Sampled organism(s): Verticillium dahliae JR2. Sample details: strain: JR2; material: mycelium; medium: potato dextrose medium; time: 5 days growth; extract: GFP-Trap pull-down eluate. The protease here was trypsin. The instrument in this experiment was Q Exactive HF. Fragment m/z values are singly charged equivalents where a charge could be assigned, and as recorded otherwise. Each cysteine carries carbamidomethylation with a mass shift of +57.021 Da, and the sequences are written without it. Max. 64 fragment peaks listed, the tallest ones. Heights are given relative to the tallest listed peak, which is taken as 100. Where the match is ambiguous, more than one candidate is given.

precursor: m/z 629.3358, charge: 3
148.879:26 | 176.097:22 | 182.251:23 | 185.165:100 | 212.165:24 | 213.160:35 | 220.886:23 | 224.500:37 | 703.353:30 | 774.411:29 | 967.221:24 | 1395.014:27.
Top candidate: VIAAEAVAATSQALDAADAK (prob. 0.60) or anything else (prob. 0.40)
Labelled peaks:
a2	185.165
b2	213.160
y7	703.353
y8	774.411